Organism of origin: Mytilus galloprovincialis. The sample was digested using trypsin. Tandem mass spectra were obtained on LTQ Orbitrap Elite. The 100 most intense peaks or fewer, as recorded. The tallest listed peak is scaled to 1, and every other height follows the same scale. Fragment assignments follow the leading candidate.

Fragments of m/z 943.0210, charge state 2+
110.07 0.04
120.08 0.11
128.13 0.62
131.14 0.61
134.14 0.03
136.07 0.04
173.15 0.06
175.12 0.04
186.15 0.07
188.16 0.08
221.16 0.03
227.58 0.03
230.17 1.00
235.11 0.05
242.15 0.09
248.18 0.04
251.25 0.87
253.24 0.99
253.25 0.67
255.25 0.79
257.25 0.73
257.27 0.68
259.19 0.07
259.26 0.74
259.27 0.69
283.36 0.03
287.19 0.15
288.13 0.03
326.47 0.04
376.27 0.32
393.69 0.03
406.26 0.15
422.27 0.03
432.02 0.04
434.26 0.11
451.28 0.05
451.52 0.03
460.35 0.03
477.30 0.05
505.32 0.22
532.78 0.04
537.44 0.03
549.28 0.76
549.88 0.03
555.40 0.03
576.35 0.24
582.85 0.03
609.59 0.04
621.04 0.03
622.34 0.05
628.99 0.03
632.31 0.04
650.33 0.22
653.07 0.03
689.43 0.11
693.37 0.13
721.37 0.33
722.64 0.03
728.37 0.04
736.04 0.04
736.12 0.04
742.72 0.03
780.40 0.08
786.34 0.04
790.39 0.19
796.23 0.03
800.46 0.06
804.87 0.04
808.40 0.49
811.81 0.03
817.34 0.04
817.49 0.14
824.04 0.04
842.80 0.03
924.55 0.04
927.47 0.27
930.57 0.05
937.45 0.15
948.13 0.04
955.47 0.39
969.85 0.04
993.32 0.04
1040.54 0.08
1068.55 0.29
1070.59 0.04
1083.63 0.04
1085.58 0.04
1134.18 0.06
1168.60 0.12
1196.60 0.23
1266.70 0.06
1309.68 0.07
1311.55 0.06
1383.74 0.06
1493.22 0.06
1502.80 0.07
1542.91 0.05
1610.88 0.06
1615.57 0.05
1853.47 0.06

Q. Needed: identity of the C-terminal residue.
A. Residue: lysine (K).

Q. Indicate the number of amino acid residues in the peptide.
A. Its length is 13 residues.

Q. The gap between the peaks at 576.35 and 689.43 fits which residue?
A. For a gap of 113.08, the match is leucine or isoleucine (L/I), with residue mass 113.08.

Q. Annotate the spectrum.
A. 376.27: y1 +K[TMT6plex], 505.32: y2 +E, 576.35: y3 +A, 689.43: y4 +L, 817.49: y5 +Q, 930.57: y6 +L, 582.85: y8++ +SF, 287.19: b1 +[TMT6plex]-G, 434.26: b2 +F, 549.28: b3 +D, 650.33: b4 +T, 721.37: b5 +A, 808.40: b6 +S, 955.47: b7 +F, 1068.55: b8 +L, 1196.60: b9 +Q, 800.46: y5-NH3, 632.31: b4-H2O, 790.39: b6-H2O, 937.45: b7-H2O, 259.19: a1, 406.26: a2, 622.34: a4, 693.37: a5, 780.40: a6, 927.47: a7, 1168.60: a9, 120.08: Imm-F, 230.17: cleaved tag, 128.13: tag reporter, 131.14: tag reporter

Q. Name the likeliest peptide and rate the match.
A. [TMT6plex]-GFDTASFLQLAEK[TMT6plex]
Certainty: secure
Other candidates: none

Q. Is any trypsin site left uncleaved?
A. No, none.

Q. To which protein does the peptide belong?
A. CSMD (MGAL_10B076815, A0A8B6GEX6), residues 484 to 496.

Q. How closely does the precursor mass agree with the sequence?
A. Using the theoretical m/z of 943.0272, one obtains an error of -6.6 ppm.

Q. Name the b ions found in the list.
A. b1, b2, b3, b4, b5, b6, b7, b8 and b9.